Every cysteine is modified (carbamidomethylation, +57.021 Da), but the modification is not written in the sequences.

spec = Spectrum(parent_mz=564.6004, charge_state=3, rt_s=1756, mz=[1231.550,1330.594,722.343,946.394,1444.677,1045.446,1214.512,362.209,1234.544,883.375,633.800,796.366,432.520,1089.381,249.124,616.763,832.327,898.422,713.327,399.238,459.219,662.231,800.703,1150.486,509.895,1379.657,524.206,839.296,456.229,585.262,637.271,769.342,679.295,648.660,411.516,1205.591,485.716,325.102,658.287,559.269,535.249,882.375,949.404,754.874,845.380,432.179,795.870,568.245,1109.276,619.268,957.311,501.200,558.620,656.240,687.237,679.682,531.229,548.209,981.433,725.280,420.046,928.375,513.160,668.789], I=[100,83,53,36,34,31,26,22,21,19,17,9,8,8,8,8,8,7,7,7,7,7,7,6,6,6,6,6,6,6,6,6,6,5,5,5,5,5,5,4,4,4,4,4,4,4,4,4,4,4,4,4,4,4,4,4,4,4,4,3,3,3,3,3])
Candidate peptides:
- TFLVWVNEEDHM[+15.9949]R | very strong
Mods: oxidation on M12
Formula: C75H110N20O23S
Monoisotopic mass: 1690.7773 Da
Intensity explained: 37%
Bonds covered: 6 of 12
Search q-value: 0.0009
Fragment assignments: y10 (1330.59) | y11^2 (722.34) | y8 (1045.45) | y9-NH3 (1214.51) | b3 (362.21) | b2 (249.12) | y6 (832.33) | y11-H2O^2 (713.33) | internal LVW (399.24) | y3 (459.22) | y7-CH4SO (882.38) | y12^2 (795.87) | y7-H2O (928.38)

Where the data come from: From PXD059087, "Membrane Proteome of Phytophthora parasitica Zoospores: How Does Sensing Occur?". Sample: Phytophthora nicotianae. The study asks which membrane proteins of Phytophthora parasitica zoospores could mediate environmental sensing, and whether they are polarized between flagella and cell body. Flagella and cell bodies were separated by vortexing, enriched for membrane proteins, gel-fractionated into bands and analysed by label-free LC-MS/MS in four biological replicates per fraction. Recorded for this sample: material: zoospore flagella membrane fraction; time: zoospore stage; medium: V8 liquid medium, then 2% water agar for 7 days, zoospores released in water; extract: membrane-enriched (Mem-PER), SDS-PAGE gel band in-gel tryptic digest. The sample was digested using trypsin. The instrument used was timsTOF Pro.